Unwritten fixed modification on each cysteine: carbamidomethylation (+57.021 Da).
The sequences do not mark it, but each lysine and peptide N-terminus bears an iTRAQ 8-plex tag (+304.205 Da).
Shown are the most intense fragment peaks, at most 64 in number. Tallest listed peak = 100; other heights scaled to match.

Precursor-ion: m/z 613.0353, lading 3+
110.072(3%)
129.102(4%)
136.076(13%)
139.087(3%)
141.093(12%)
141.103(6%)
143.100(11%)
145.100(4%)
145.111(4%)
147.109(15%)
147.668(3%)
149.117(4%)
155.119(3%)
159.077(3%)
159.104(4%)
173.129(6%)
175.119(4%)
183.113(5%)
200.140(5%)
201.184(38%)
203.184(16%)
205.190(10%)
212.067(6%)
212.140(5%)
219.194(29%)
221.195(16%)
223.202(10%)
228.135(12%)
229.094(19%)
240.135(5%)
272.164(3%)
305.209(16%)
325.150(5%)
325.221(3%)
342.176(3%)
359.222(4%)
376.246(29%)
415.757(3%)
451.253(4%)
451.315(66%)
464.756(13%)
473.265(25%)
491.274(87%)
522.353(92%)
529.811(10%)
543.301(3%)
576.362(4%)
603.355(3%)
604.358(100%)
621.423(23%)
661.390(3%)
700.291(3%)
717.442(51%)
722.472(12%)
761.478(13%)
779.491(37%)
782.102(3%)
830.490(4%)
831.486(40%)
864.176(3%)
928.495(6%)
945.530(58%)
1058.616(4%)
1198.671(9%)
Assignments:
  159.077 GT internal
  200.140 IN-CO internal
  228.135 IN internal
  229.094 NN internal
  305.209 cleaved tag
  342.176 INN internal
  376.246 b1
  451.315 y1
  473.265 b2-H2O
  491.274 b2
  522.353 y2
  576.362 a3
  604.358 b3
  621.423 y3
  717.442 b4
  722.472 y4
  761.478 y5-H2O
  779.491 y5
  831.486 b5
  928.495 b6-NH3
  945.530 b6
  1058.616 b7
  1198.671 b9-H2O
Top hit: ADLINNLGTVAK (confident)
Mods: only the fixed ones; Chemical formula: C67[13C]14H141N21[15N]2O24; Calculated mass: 1836.0930 Da; Precursor error: -4.9 ppm; Intensity explained: 70%; Backbone bonds with an ion: 11 of 11; Neutral mass: 1836.084 Da; Order not fixed by the main ion series: none

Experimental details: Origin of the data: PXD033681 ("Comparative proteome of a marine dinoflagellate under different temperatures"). Organism(s): Prorocentrum donghaiense. Cleavage enzyme: trypsin. The instrument in this experiment was Q Exactive; ions were fragmented by HCD.